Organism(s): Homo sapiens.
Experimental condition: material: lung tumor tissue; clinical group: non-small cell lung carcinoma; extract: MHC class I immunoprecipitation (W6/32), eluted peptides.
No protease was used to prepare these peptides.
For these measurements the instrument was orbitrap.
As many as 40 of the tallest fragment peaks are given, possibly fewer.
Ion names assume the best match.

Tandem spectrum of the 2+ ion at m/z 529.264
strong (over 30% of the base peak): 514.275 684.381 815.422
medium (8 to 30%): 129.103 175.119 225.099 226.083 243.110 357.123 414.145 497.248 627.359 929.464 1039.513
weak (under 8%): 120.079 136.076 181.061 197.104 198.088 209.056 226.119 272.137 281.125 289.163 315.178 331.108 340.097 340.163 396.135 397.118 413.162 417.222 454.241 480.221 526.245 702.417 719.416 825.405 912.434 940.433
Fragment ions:
y1	175.119
b2-H2O	225.099
b2-NH3	226.083
internal PQ	226.119
b2	243.110
y2-NH3	272.137
y2	289.163
internal PQN	340.163
b3-NH3	357.123
b4-H2O	413.162
b4-NH3	414.145
y3	417.222
y4-NH3	497.248
y4	514.275
b5-H2O	526.245
y5	627.359
y6	684.381
y7	815.422
y8-NH3	912.434
y8	929.464
Assignment: QNMGLPQNR
Estimated confidence: 99%
Runners-up: none
Modifications: none
Elemental formula: C42H72N16O14S
Theoretical neutral mass: 1056.5135 Da
Share of listed intensity explained: 74%
Bond coverage: 8 of 8
Organism: Homo sapiens